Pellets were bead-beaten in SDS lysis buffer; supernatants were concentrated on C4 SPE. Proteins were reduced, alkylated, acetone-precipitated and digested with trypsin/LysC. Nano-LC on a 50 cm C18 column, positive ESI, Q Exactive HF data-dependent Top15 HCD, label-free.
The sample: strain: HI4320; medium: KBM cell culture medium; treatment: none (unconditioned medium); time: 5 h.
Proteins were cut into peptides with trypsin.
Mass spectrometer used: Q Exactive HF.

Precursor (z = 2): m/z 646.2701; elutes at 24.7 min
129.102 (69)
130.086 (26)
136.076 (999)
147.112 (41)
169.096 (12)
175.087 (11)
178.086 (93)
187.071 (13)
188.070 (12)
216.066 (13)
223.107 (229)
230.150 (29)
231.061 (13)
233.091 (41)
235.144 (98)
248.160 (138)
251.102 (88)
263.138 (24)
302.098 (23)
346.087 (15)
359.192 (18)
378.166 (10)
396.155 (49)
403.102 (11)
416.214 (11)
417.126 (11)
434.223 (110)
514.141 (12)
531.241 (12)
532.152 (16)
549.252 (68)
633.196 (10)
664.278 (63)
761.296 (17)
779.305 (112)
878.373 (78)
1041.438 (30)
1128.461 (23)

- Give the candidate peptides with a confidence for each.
  YSYVDDN[Deamidated]GETK (secure, 99%)

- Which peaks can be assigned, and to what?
  - 129.102: y1-H2O
- 130.086: y1-NH3
- 136.076: Y immonium
- 147.112: y1
- 187.071: int(GE)
- 223.107: a2
- 230.150: y2-H2O
- 231.061: int(DD)
- 233.091: b2-H2O
- 235.144: int(YV-CO)
- 248.160: y2
- 251.102: b2
- 263.138: int(YV)
- 302.098: int(N[Deamidated]GE)
- 346.087: int(DDN[Deamidated])
- 359.192: y3-H2O
- 378.166: int(YVD)
- 396.155: b3-H2O
- 416.214: y4-H2O
- 417.126: int(DN[Deamidated]GE)
- 434.223: y4
- 531.241: y5-H2O
- 549.252: y5
- 664.278: y6
- 761.296: y7-H2O
- 779.305: y7
- 878.373: y8
- 1041.438: y9
- 1128.461: y10

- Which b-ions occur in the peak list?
  b2.

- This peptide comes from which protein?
  DNA-binding protein (hns, B4EXS1, Proteus mirabilis), residues 96 to 106.

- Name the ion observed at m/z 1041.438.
  m/z 1041.438 = y9; the last 9 residues (YVDDNGETK), charge 1+.